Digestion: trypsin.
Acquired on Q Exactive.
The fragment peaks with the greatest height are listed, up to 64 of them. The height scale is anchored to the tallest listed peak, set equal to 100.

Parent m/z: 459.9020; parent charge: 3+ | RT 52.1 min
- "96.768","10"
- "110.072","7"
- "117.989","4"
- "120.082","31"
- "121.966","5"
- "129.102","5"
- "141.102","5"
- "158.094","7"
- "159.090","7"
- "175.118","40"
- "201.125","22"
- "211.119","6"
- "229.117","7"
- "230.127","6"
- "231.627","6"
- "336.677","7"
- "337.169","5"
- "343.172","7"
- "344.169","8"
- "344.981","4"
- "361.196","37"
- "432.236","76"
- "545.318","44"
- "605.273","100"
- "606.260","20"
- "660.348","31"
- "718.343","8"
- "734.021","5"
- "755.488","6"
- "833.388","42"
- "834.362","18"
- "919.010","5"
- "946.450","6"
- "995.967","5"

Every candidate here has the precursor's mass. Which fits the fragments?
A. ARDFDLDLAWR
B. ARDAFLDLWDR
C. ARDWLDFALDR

A, ARDFDLDLAWR. b and y ions matched: 10 for A, 2 for B and 2 for C.

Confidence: secure, 99%
Fragment assignments: 120.082 -> F immonium | 158.094 -> y1-NH3 | 159.090 -> W immonium | 175.118 -> y1 | 201.125 -> internal DL-CO | 211.119 -> b2-NH3 | 229.117 -> internal DL | 343.172 -> b3 | 344.169 -> y2-NH3 | 361.196 -> y2 | 432.236 -> y3 | 545.318 -> y4 | 605.273 -> b5 | 660.348 -> y5 | 718.343 -> b6 | 833.388 -> b7 | 946.450 -> b8